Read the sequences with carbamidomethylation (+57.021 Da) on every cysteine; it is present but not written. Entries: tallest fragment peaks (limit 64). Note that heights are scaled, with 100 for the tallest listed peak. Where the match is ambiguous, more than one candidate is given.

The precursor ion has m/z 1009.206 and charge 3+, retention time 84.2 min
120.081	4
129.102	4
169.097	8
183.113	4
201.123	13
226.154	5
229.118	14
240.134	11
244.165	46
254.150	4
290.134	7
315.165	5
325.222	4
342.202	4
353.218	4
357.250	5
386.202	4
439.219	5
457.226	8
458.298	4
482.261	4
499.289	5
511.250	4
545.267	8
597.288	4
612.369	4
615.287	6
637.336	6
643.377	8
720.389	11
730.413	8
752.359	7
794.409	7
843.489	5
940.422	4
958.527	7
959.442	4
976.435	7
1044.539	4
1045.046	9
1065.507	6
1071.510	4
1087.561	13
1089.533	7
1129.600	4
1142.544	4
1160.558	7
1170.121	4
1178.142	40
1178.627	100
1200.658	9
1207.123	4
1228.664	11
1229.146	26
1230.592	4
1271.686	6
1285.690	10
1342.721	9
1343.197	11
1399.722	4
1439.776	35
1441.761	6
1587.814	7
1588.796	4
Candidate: EVIDLTPGIFLNLVGVRPPQDDSEVFR
Confidence: probable
Modifications: none | Chemical formula: C137H217N35O42 | Theoretical neutral mass: 3024.5920 Da | Backbone bonds with an ion: 9 of 26 | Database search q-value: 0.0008 | Observed mass: 3024.596 Da
Ions assigned: immonium F = 120.081, a2+ = 201.123, b2+ = 229.118, b3+ = 342.202, b4-H2O+ = 439.219, b4+ = 457.226, y5+ = 637.336, y6+ = 752.359, y18++ = 1044.539, y18++ isotope = 1045.046, y20++ = 1129.600, y21++ = 1178.142, y22++ = 1228.664, y24++ = 1342.721, y26-H2O++ = 1439.776

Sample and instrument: Protein cleavage by trypsin. The fragmentation method was HCD.